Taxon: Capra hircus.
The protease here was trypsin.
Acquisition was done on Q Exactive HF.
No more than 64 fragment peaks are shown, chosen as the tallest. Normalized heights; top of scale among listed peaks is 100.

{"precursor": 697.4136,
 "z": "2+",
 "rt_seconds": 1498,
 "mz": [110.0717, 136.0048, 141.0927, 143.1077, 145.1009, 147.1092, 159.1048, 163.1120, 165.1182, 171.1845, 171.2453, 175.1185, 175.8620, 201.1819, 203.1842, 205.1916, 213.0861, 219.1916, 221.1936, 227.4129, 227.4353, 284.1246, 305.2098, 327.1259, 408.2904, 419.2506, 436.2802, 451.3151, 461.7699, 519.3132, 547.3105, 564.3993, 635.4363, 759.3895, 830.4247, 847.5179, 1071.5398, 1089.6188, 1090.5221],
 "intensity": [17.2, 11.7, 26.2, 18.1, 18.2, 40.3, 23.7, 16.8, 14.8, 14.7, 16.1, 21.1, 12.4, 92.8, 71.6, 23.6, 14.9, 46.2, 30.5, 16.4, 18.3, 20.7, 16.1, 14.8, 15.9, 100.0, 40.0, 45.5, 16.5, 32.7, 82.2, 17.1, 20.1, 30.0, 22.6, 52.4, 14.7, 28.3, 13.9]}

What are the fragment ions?
y1 (451.3151); y2 (564.3993); y3 (635.4363); y5 (847.5179); b1 (419.2506); b2 (547.3105); b4 (759.3895); b5 (830.4247); a2 (519.3132); internal-PDA (284.1246); cleaved tag (305.2098)

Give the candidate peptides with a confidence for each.
(itraq8)-NQPDALK(itraq8)
Match confidence: 0.98
Close rivals: none in contention

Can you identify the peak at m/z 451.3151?
You are looking at y1 at m/z 451.3151, which corresponds to the last residue (K), charge 1+.